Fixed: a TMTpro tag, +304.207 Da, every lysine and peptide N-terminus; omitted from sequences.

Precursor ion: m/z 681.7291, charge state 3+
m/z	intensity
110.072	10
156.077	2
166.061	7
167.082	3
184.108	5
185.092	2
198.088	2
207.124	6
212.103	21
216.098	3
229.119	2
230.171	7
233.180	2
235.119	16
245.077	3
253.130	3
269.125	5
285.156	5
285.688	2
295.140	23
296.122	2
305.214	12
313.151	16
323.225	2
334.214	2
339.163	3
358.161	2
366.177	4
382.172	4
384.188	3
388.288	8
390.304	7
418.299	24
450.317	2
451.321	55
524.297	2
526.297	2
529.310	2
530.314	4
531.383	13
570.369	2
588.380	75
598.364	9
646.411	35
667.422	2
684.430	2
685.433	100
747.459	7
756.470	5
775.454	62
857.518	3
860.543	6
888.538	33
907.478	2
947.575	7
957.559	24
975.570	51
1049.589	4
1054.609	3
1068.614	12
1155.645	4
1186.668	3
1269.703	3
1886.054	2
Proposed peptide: LLDELSPNTAPHK - high, 99%
Chemical formula: C79[13C]14H153N19[15N]4O27
Calculated mass: 2042.1657 Da
Cleavages seen: 11 of 12
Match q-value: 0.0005
Protein match: Ferrochelatase, mitochondrial (FECH, P22830)
Location: 146-158
Taxon: Homo sapiens
Neutral mass: 2042.165 Da
Peak annotations:
110.072	10	H immonium
156.077	2	?
166.061	7	?
167.082	3	int(SP-18)
184.108	5	int(PN-28)
185.092	2	int(SP)
198.088	2	int(NT-18)
207.124	6	int(PH-28)
212.103	21	int(PN)
216.098	3	int(NT)
229.119	2	int(LD)
230.171	7	?
233.180	2	?
235.119	16	int(PH)
245.077	3	int(DE)
253.130	3	?
269.125	5	?
285.156	5	?
285.688	2	?
295.140	23	int(PNT-18)
296.122	2	?
305.214	12	intact tag
313.151	16	int(PNT)
323.225	2	?
334.214	2	?
339.163	3	?
358.161	2	int(LDE)
366.177	4	?
382.172	4	?
384.188	3	int(PNTA)
388.288	8	?
390.304	7	a1
418.299	24	b1
450.317	2	?
451.321	55	y1
524.297	2	?
526.297	2	y7-17^2+
529.310	2	?
530.314	4	?
531.383	13	b2
570.369	2	y2-18
588.380	75	y2
598.364	9	?
646.411	35	b3
667.422	2	y3-18
684.430	2	?
685.433	100	y3
747.459	7	a4
756.470	5	y4
775.454	62	b4
857.518	3	y5
860.543	6	a5
888.538	33	b5
907.478	2	?
947.575	7	a6
957.559	24	b6-18
975.570	51	b6
1049.589	4	?
1054.609	3	b7-18
1068.614	12	y7
1155.645	4	y8
1186.668	3	b8
1269.703	3	b9-18
1886.054	2	?

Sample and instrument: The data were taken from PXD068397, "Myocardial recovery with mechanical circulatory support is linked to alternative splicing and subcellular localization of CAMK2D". The biological source of the sample is Homo sapiens. Digestion enzyme: trypsin. Tandem mass spectra were obtained on Q Exactive HF-X. Processing: isotope clusters collapsed and converted to charge 1; other peaks left as measured.